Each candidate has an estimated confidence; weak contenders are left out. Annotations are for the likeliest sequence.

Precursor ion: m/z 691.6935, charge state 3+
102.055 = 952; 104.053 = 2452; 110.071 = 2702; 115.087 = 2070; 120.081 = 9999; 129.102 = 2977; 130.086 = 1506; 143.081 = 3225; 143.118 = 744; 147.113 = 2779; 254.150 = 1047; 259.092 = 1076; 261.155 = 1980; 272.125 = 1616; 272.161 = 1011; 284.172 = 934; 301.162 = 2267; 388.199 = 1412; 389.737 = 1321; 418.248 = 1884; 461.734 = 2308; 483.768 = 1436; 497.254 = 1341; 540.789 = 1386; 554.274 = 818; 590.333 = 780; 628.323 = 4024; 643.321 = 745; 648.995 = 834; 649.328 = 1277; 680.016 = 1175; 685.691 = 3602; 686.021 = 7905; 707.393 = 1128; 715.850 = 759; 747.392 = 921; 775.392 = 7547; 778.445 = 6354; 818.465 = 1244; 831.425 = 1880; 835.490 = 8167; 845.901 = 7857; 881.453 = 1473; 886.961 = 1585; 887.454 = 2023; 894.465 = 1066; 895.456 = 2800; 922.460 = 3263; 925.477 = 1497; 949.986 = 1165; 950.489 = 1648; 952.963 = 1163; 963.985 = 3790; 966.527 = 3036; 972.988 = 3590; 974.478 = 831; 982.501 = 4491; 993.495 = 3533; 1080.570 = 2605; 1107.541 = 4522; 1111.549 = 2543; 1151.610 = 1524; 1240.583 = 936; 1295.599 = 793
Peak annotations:
104.053	M immonium
110.071	H immonium
120.081	F immonium
129.102	y1-H2O
130.086	y1-NH3
147.113	y1
284.172	y2
301.162	b3
388.199	b7 2+
389.737	y6 2+
418.248	y7 2+
461.734	b8 2+
483.768	y8 2+
497.254	b9 2+
540.789	y9 2+
554.274	b10 2+
628.323	b6
685.691	prec-H2O 3+
686.021	prec-NH3 3+
747.392	a7
775.392	b7
818.465	y7-NH3
831.425	b15 2+
835.490	y7
886.961	y15 2+
887.454	y15 2+ isotope
894.465	a8
895.456	b16 2+
922.460	b8
963.985	b17 2+
966.527	y8
993.495	b9
1080.570	y9
1107.541	b10
1151.610	y10
1295.599	b12
Leading candidate: GSRPMVFFANMGPLRQHK (99%)
Calculated monoisotopic mass: 2072.0560 Da
Intensity explained: 66%
Backbone bonds with an ion: 11 of 17
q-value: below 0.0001
Source protein: Methylmalonyl-CoA mutase (Amuc_1984, B2UNS9)
Protein positions: 556-573
Species: Akkermansia muciniphila
Likely also present: AAEEGFSTCLINK, charge 2, m/z 691.84; its peaks: b2 143.081, y2 261.155, b3 272.125, y5 590.333, y8 925.477, y9 982.501, y10 1111.549, y11 1240.583

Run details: The sample originates from Akkermansia muciniphila ATCC BAA-835. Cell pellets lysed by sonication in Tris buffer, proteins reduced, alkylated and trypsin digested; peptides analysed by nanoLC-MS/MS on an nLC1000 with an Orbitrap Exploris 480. Proteolysis: trypsin. Acquired on Orbitrap Exploris 480 with HCD.